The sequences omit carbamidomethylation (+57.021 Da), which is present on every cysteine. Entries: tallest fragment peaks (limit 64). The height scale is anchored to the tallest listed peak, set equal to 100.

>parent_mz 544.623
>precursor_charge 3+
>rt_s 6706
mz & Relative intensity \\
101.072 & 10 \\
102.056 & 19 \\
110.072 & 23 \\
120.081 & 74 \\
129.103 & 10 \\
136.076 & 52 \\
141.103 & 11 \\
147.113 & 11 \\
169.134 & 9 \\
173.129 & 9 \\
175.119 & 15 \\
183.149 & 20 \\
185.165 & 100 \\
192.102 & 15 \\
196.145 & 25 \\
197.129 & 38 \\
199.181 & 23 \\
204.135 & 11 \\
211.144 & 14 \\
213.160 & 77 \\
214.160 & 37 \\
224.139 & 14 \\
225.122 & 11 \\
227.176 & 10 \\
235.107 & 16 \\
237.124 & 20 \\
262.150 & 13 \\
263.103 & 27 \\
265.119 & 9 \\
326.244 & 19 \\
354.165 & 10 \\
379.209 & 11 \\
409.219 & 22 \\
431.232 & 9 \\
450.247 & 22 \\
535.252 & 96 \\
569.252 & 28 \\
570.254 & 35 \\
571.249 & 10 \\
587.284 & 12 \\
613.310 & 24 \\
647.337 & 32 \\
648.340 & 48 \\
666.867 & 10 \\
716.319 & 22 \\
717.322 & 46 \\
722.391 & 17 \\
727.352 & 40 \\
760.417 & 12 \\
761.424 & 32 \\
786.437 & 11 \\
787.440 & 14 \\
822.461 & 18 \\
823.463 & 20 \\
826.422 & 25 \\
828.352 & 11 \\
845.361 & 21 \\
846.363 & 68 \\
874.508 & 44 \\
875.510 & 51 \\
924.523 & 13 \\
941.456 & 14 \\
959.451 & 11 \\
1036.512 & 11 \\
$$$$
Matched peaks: 175.12 (y1 +R); 722.39 (y6); 1036.51 (y9 +QAD); 587.28 (y10^2 +H); 213.16 (b2 +IV); 185.17 (a2); 101.07 (immonium Q); 102.06 (immonium E); 110.07 (immonium H); 120.08 (immonium F); 136.08 (immonium Y)
Match: IVVFHQADVGEYVR (confidence 55%)
Precursor neutral mass: 1630.847 Da

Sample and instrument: Conditions of this sample: organism: Gallus gallus; fraction: high-pH fraction 7. Digestion enzyme: trypsin. Mass spectrometer Q Exactive, fragmentation HCD.